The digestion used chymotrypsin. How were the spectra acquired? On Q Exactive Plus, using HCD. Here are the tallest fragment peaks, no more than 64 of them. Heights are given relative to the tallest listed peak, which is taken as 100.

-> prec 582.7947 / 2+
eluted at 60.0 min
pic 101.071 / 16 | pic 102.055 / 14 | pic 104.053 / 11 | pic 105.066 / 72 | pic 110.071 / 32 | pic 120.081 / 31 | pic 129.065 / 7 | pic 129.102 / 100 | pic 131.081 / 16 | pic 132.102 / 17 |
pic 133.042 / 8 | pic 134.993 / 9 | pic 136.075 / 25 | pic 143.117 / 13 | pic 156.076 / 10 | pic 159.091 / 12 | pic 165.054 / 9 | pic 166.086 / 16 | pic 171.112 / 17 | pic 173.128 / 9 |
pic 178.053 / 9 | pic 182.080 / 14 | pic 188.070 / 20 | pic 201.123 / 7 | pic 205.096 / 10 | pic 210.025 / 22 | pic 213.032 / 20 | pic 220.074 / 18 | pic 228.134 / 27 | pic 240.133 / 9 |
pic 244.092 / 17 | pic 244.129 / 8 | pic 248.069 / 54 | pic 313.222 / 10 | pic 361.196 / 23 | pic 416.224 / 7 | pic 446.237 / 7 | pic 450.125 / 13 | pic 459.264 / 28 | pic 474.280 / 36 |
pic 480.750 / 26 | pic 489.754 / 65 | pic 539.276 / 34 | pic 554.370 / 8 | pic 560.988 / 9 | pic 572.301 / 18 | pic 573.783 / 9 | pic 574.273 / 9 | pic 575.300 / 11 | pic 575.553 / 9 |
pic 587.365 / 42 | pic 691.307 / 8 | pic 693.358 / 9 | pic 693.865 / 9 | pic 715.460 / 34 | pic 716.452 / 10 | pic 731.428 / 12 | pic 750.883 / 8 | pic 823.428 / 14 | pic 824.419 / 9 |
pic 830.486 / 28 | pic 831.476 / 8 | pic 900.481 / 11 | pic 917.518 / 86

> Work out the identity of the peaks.
205.096 → y1 +W
361.196 → y2 +R
474.280 → y3 +L
587.365 → y4 +I
715.460 → y5 +K
830.486 → y6 +D
917.518 → y7 +S
459.264 → y7++
539.276 → y8++ +C(cam)
248.069 → b2 +SC(cam)
450.125 → b4 +SD
691.307 → b6 +KI
480.750 → b8++ +LR
220.074 → a2
573.783 → prec-H2O++
133.042 → Imm-C(cam)
159.091 → Imm-W

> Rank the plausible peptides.
SC(cam)SDKILRW, probability 99%

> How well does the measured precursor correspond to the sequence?
Theoretical m/z 582.7951; mass error -0.8 ppm.

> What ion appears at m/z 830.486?
The peak at m/z 830.486 is y6: the last 6 residues (DKILRW), charge 1+.

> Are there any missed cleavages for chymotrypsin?
Yes, 1: after L7.

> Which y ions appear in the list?
y1, y2, y3, y4, y5, y6, y7 and y8.